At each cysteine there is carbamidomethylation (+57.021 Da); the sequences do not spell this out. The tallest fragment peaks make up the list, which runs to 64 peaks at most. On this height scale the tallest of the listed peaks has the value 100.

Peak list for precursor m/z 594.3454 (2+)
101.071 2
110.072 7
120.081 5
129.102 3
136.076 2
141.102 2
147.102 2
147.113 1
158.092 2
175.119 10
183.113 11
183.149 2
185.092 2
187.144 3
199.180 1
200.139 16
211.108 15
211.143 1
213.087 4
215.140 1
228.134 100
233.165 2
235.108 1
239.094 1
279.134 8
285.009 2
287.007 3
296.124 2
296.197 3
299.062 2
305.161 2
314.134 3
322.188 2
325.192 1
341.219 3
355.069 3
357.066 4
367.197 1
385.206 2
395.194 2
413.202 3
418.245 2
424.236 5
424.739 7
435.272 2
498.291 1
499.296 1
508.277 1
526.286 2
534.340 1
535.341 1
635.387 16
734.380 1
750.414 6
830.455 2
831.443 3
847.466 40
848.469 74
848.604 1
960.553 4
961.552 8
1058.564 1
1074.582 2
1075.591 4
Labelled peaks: y1 175.119, y2 322.188, y3 435.272, y4 534.340, y5 635.387, y6 750.414, y7 847.466, y7^2+ 424.236, y8 960.553, b2 228.134, b3 341.219, y1-NH3 158.092, y2-NH3 305.161, y3-NH3 418.245, y6-NH3^2+ 367.197, b2-NH3 211.108, a2 200.139, internal IP-CO 183.149, internal PD-CO 185.092, internal IP 211.143, internal PD 213.087, internal PDT-H2O 296.124, internal PDT 314.134, internal PDTV 413.202, internal PDTVL 526.286, imm. F 120.081
Interpretation: INIPDTVLFR (99%)
Mods: none | Error: +4.4 ppm | Explained intensity: 59% | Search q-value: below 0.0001 | From protein: Uncharacterized protein (CHLRE_02g091900v5, A0A2K3E1D8) | Residues: 27-36 | Taxon: Chlamydomonas reinhardtii | Precursor neutral mass: 1186.676 Da | Residues whose order the peaks leave open: I1-N2

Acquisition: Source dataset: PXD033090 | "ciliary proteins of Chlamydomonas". The sample analysed here came from Chlamydomonas reinhardtii. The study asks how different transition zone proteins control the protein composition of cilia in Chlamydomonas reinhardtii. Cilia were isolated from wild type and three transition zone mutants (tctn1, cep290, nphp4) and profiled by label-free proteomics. Experimental condition: strain: 21gr (CC-1690, mt+); genotype: wild type; material: cilia. enzyme=trypsin. Recorded with HCD fragmentation (instrument: Q Exactive HF).